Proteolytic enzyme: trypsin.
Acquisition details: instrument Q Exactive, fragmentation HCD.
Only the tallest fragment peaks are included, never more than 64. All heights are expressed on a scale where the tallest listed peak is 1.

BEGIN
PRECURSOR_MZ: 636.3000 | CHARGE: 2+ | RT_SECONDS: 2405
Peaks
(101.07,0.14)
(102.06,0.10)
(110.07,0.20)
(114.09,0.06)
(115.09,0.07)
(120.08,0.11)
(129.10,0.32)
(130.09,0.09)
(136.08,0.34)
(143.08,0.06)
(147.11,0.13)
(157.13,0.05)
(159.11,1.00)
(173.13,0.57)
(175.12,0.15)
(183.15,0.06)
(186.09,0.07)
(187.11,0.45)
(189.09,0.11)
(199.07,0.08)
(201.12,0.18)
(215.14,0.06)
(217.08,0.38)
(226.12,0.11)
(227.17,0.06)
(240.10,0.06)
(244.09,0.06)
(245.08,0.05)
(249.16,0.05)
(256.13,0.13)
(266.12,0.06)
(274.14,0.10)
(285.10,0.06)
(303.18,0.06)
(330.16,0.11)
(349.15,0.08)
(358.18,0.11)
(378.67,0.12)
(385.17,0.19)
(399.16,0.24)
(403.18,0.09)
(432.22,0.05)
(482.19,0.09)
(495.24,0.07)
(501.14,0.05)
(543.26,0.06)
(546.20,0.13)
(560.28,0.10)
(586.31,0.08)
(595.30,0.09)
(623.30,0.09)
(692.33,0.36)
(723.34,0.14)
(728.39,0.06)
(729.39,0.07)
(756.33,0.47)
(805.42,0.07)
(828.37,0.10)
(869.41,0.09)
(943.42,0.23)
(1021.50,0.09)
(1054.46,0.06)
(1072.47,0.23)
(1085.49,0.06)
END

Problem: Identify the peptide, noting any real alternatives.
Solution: SVSELPIM[Oxidation]HQD (almost certain)

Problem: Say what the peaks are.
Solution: imm Q at 101.07, imm E at 102.06, imm H at 110.07, a2 at 159.11, b2 at 187.11, y2-H2O at 244.09, y2-NH3 at 245.08, b3-H2O at 256.13, b3 at 274.14, SEL internal at 330.16, PIM[Oxidation] internal at 358.18, y6++ at 378.67, b4-H2O at 385.17, y3 at 399.16, b4 at 403.18, y4-CH4SO at 482.19, PIM[Oxidation]H internal at 495.24, y4 at 546.20, b6-H2O at 595.30, PIM[Oxidation]HQ internal at 623.30, y6-CH4SO at 692.33, y6 at 756.33, y7-CH4SO at 805.42, y7 at 869.41, y9-CH4SO at 1021.50, y9 at 1085.49

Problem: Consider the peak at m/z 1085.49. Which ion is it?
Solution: m/z 1085.49 = y9; the last 9 residues (SELPIMHQD), charge 1+.

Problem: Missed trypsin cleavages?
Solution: None were missed.

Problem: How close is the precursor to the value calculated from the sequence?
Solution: The m/z should be 636.3005 in theory, so the error is -0.7 ppm.

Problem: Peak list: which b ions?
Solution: b2, b3 and b4.